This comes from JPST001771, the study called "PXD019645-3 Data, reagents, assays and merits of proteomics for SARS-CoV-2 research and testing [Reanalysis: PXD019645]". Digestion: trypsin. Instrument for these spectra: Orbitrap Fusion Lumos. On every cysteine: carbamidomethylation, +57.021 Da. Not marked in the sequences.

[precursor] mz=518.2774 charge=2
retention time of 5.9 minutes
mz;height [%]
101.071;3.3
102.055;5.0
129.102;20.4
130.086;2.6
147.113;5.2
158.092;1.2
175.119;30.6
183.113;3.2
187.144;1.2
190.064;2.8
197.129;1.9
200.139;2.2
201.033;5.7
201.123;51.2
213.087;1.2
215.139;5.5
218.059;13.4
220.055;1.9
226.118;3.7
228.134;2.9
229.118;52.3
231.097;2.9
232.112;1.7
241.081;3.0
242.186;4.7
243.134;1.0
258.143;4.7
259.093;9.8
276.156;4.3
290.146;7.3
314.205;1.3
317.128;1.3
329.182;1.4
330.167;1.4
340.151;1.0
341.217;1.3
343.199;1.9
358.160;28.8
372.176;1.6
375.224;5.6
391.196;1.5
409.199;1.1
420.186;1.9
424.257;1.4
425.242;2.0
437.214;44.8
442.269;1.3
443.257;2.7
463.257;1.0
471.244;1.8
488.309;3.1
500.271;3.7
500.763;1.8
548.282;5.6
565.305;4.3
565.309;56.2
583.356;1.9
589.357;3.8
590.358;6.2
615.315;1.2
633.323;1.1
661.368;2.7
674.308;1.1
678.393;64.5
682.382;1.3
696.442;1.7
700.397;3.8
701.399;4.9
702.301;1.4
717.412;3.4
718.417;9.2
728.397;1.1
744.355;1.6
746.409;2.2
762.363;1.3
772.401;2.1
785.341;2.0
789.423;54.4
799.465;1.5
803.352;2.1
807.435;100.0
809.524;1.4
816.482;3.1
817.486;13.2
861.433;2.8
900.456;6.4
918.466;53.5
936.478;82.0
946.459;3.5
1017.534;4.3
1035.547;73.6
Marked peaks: y1+ (175.119) | y2+ (290.146) | y3+ (437.214) | y4+ (565.309) | y5+ (678.393) | y6+ (807.435) | y7+ (936.478) | b2+ (229.118) | b3+ (358.160) | b4+ (471.244) | b6+ (746.409) | b7+ (861.433) | y1-NH3+ (158.092) | y3-NH3+ (420.186) | y4-NH3+ (548.282) | y5-NH3+ (661.368) | y6-H2O+ (789.423) | y7-H2O+ (918.466) | b3-H2O+ (340.151) | b6-H2O+ (728.397) | a2+ (201.123) | a3+ (330.167) | a6+ (718.417) | parent+ (1035.547) | EL-CO internal (215.139) | EE-CO internal (231.097) | EE-H2O internal (241.081) | LK internal (242.186) | EL internal (243.134) | EE internal (259.093) | EEL internal (372.176) | KFD internal (391.196) | EELK internal (500.271) | E immonium (102.055)
Proposed sequence: VEELKFDR
Assignment confidence: 99%
Mods: none | Theoretical neutral mass: 1034.5397 Da | Matched intensity: 80% | Bonds covered: 7 of 7